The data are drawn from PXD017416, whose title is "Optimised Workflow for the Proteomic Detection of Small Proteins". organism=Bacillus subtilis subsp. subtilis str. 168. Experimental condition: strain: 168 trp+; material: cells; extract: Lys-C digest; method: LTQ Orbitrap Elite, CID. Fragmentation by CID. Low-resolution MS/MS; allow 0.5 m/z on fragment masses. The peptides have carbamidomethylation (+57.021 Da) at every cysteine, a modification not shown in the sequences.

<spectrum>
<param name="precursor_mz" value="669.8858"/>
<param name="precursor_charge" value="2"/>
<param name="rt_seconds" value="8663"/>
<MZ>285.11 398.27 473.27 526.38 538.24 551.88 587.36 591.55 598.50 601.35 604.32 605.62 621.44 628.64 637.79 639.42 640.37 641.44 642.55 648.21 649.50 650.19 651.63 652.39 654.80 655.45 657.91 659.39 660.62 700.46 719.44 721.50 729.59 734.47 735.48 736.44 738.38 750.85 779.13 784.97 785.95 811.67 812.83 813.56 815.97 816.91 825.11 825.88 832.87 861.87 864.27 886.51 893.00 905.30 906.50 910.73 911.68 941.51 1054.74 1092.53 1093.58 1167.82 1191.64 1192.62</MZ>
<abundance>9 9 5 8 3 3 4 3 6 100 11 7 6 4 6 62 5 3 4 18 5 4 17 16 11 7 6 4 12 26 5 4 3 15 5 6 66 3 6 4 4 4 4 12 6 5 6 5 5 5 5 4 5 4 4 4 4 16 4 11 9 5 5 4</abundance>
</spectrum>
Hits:
#1 (carb)-QLLQLVPEDLK [90%]
Theoretical neutral mass: 1337.7555 Da; Cleavages seen: 6 of 10; Protein: DNA topoisomerase 3 (topB, P96583); Position in protein: 546-556; Taxon: Bacillus subtilis; Residues the ladder does not order: P7-K11
Fragment ions: 285.11: b2, 398.27: b3, 526.38: b4, 601.35: y5, 621.44: b5-H2O, 639.42: b5, 640.37: b5+i, 700.46: y6, 721.50: b6-NH3, 738.38: b6, 813.56: y7, 941.51: y8, 1054.74: y9, 1167.82: y10